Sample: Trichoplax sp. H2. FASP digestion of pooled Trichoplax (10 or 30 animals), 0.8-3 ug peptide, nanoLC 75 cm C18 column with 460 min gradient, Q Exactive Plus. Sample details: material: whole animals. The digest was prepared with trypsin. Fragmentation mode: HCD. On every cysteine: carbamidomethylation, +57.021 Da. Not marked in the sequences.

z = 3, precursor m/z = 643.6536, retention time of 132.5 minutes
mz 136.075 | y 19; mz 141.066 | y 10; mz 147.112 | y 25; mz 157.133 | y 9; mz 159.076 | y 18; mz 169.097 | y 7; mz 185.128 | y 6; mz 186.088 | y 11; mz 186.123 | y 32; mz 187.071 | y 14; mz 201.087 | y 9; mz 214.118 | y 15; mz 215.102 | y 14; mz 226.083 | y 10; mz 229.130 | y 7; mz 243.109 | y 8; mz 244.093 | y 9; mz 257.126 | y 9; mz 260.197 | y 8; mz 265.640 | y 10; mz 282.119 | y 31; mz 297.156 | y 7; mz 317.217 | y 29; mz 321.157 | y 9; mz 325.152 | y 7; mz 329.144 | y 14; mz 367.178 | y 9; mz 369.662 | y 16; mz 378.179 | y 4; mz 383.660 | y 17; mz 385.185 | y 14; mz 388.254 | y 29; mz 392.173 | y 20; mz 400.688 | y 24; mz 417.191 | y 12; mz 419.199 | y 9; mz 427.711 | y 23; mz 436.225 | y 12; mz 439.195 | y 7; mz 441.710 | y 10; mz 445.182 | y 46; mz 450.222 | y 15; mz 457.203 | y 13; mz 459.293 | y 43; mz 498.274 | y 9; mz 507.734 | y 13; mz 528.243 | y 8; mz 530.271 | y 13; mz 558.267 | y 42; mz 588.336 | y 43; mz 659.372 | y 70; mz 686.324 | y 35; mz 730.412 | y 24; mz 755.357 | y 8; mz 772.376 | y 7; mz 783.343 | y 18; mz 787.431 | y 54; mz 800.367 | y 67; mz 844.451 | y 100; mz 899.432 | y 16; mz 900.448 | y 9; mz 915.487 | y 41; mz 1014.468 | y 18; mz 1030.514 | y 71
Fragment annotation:
147.112 y1 +K
260.197 y2 +L
317.217 y3 +G
388.254 y4 +A
459.293 y5 +A
588.336 y6 +E
659.372 y7 +A
730.412 y8 +A
787.431 y9 +G
844.451 y10 +G
915.487 y11 +A
1030.514 y12 +D
282.119 b3 +SGH
445.182 b4 +Y
558.267 b5 +I
686.324 b6 +Q
800.367 b7 +N
400.688 b7(2+)
899.432 b8 +V
450.222 b8(2+)
1014.468 b9 +D
507.734 b9(2+)
783.343 b7-NH3
392.173 b7-NH3(2+)
441.710 b8-NH3(2+)
530.271 a5
772.376 a7
159.076 internal DA-CO
186.088 internal AGG
186.123 internal NV-CO
187.071 internal DA
201.087 internal AE
214.118 internal NV
215.102 internal VD
243.109 internal QN
244.093 internal DAG
257.126 internal AGGA
329.144 internal NVD
457.203 internal QNVD
136.075 Y immonium
Candidate: SGHYIQNVDAGGAAEAAGLK
Estimated confidence: 99%
Mods: none; Monoisotopic mass: 1927.9388 Da; Bonds covered: 17 of 19; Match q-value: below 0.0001; Protein match: PDZ domain-containing protein (TRIADDRAFT_52081, B3RLQ2); Precursor neutral mass: 1927.939 Da